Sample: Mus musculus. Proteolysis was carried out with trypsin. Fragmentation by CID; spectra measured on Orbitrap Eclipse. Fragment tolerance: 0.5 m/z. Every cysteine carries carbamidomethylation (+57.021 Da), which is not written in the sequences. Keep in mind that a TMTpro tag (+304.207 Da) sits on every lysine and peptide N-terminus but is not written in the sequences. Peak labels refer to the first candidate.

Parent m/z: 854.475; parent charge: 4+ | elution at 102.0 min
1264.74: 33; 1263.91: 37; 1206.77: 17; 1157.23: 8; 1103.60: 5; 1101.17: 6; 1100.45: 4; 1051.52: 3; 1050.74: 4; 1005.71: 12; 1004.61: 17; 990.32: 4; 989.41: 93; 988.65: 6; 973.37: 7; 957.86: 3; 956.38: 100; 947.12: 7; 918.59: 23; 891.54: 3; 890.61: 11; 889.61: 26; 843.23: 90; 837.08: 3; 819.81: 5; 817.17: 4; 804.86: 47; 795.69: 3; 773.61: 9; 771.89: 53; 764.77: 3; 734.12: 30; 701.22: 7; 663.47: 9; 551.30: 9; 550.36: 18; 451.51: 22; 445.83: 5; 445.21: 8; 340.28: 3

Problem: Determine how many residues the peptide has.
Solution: 25 residues in total.

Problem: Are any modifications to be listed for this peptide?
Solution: The answer is no.

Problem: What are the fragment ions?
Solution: 445.21 = y5^2, 451.51 = y1, 550.36 = y2, 663.47 = y3, 734.12 = b17^3, 771.89 = b18^3, 804.86 = b19^3, 817.17 = b11^2, 843.23 = y13^2 or b20^3, 889.61 = y5, 890.61 = y5 isotope, 918.59 = b22^3, 956.38 = y15^2, 1004.61 = y6, 1005.71 = y6 isotope, 1050.74 = b16^2, 1103.60 = y7, 1263.91 = b20^2

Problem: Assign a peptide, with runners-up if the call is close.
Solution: RDYVDHVSQVEPVDGVVLVDPELVK (prob. 0.99)

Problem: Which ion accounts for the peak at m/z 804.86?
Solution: The peak at m/z 804.86 comes from b19^3, that is, the first 19 residues (RDYVDHVSQVEPVDGVVLV), charge 3+.